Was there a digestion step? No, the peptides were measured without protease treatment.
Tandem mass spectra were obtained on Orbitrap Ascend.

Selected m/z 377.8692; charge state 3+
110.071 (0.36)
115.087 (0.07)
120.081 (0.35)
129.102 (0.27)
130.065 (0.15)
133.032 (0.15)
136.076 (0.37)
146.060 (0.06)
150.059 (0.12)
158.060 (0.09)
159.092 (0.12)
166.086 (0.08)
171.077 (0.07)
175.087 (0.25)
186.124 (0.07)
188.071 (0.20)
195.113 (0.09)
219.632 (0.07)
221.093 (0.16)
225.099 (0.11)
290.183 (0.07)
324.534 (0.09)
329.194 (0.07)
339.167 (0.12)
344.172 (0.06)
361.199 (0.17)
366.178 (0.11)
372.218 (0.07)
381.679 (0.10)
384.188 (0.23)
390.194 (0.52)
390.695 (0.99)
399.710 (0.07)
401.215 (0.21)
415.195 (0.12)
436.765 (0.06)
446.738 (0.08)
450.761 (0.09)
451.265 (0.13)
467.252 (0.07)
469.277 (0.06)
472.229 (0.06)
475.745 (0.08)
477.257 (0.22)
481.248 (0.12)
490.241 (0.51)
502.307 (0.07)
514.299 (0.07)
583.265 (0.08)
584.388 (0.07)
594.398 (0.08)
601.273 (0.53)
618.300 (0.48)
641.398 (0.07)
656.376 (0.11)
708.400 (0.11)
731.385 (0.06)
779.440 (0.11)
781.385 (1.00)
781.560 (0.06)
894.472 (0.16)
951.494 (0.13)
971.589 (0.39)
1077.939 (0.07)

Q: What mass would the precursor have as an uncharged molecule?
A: 1130.586 Da, found by subtracting 1.00728 from the m/z and multiplying the difference by 3.

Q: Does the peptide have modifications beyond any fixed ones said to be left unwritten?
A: No reportable modification.

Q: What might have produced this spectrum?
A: KGSQLQERW (confidence 0.99)

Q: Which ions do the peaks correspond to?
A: 159.092 is Imm-W; 186.124 is b2+; 344.172 is y2-NH3+; 361.199 is y2+; 384.188 is b4-NH3+; 401.215 is b4+; 472.229 is y3-H2O+; 490.241 is y3+; 514.299 is b5+; 601.273 is y4-NH3+; 618.300 is y4+; 731.385 is y5+